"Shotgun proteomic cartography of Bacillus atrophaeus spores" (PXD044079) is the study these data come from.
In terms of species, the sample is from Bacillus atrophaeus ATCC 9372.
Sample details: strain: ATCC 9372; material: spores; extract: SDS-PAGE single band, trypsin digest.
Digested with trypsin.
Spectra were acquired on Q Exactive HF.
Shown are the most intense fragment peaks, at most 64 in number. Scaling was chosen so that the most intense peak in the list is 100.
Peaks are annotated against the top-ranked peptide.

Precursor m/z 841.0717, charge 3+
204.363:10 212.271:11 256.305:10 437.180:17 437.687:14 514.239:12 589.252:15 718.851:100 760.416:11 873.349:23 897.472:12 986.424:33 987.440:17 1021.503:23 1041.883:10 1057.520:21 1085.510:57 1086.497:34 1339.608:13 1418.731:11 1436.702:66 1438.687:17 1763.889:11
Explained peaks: 437.180 b7^2 | 514.239 b4 | 718.851 y13^2 | 760.416 y7 | 873.349 b7 | 897.472 y8 | 986.424 b8 | 1021.503 b9-CH4SO | 1085.510 b9 | 1436.702 y13
Best match: DRQNPDM(ox)LVPPETDHGTVENLK [0.90]
PTMs: oxidation on M7
Elemental formula: C105H169N31O39S
Error: +0.7 ppm
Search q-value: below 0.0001
Protein match: Oxalate decarboxylase (BATR1942_14555, A0ABN3ZFJ5)
Residues: 28-49
Taxon: Bacillus atrophaeus
Neutral mass: 2520.193 Da